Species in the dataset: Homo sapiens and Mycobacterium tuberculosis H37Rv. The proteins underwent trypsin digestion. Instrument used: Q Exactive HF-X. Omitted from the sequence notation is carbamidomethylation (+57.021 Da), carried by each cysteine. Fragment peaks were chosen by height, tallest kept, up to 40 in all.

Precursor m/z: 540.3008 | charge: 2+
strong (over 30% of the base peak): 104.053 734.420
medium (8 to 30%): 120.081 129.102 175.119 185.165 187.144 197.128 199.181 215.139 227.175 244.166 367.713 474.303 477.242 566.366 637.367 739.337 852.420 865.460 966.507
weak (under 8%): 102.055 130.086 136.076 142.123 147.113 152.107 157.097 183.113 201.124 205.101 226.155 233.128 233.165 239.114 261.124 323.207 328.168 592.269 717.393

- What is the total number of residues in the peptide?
  9 residues.

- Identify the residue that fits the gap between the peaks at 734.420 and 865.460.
  The separation is 131.040, consistent with methionine (M) at residue mass 131.040.

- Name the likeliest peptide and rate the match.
  #1 LTMPYSVIR [high, 99%]

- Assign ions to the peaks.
  104.053 Imm-M
136.076 Imm-Y
175.119 y1
187.144 a2
197.128 b2-H2O
215.139 b2
233.128 internal PY-CO
261.124 internal PY
328.168 b3-H2O
367.713 y6++
474.303 y4
637.367 y5
717.393 y6-NH3
734.420 y6
865.460 y7
966.507 y8